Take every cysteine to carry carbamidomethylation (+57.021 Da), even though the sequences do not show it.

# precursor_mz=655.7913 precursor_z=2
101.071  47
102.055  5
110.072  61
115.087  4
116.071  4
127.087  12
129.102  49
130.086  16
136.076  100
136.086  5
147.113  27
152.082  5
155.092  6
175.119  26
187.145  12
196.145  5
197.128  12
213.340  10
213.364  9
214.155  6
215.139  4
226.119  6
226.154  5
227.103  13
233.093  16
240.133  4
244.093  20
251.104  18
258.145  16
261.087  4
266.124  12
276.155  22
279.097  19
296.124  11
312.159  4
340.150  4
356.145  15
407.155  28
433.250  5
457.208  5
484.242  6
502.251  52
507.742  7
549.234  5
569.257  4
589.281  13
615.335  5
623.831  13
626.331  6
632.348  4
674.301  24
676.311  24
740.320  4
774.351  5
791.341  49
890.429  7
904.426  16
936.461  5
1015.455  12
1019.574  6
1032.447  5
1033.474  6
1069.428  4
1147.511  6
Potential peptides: {"YDQIDSSPEEK": "99%"}
Calculated mass: 1309.5674 Da; Precursor error: +0.5 ppm; Bonds covered: 9 of 10; Species: Dreissena polymorpha; Order not shown by the fragments: P8-E9
Fragment assignments: 101.071 [Q immonium], 102.055 [E immonium], 129.102 [y1-H2O], 130.086 [y1-NH3], 136.076 [Y immonium], 147.113 [y1], 227.103 [PE internal], 244.093 [DQ internal], 251.104 [a2], 258.145 [y2-H2O], 261.087 [b2-H2O], 276.155 [y2], 279.097 [b2], 356.145 [PEE internal], 407.155 [b3], 484.242 [y4-H2O], 502.251 [y4], 507.742 [y9-H2O^2+], 589.281 [y5], 676.311 [y6], 791.341 [y7], 904.426 [y8], 1015.455 [y9-NH3], 1147.511 [y10]

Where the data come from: This sample is of Dreissena polymorpha origin. Enzyme used for proteolysis: trypsin. The data come from Q Exactive.